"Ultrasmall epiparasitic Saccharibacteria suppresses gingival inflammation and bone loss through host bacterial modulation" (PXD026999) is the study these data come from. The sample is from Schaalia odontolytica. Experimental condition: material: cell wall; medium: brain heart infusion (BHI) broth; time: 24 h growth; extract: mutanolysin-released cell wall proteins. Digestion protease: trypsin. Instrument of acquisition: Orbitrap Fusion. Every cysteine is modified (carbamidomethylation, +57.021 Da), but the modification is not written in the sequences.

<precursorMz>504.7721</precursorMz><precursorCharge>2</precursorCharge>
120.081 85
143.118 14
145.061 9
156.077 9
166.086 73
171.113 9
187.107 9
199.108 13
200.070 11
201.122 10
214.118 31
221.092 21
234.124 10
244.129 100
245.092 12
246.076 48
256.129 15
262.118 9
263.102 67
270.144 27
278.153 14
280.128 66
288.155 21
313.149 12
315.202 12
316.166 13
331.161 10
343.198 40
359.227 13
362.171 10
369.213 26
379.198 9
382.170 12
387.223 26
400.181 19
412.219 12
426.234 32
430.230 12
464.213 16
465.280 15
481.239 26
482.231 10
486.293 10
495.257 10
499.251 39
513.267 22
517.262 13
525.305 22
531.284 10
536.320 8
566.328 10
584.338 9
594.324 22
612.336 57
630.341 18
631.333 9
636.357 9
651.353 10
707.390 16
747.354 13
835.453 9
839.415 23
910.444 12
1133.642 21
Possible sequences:
1. SGVVSSIVNF 0.99
Chemical formula: C45H73N11O15 | Backbone bonds with an ion: 8 of 9 | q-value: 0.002 | Termini: one end was not made by the enzyme | Stretches of unproven order: S1-G2
Identified fragments:
120.081 85 imm F
143.118 14 unassigned
145.061 9 b2
156.077 9 unassigned
166.086 73 y1
171.113 9 unassigned
187.107 9 int. VS
199.108 13 unassigned
200.070 11 unassigned
201.122 10 int. SI
214.118 31 int. VN
221.092 21 unassigned
234.124 10 unassigned
244.129 100 b3
245.092 12 unassigned
246.076 48 unassigned
256.129 15 unassigned
262.118 9 y2-H2O
263.102 67 y2-NH3
270.144 27 int. SSI-H2O
278.153 14 unassigned
280.128 66 y2
288.155 21 int. SSI
313.149 12 unassigned
315.202 12 a4
316.166 13 unassigned
331.161 10 unassigned
343.198 40 b4
359.227 13 unassigned
362.171 10 y3-NH3
369.213 26 unassigned
379.198 9 y3
382.170 12 unassigned
387.223 26 int. VSSI
400.181 19 unassigned
412.219 12 b5-H2O
426.234 32 unassigned
430.230 12 b5
464.213 16 unassigned
465.280 15 unassigned
481.239 26 unassigned
482.231 10 unassigned
486.293 10 unassigned
495.257 10 unassigned
499.251 39 b6-H2O
513.267 22 unassigned
517.262 13 b6
525.305 22 unassigned
531.284 10 unassigned
536.320 8 unassigned
566.328 10 unassigned
584.338 9 unassigned
594.324 22 unassigned
612.336 57 b7-H2O
630.341 18 b7
631.333 9 unassigned
636.357 9 unassigned
651.353 10 unassigned
707.390 16 unassigned
747.354 13 unassigned
835.453 9 unassigned
839.415 23 unassigned
910.444 12 unassigned
1133.642 21 unassigned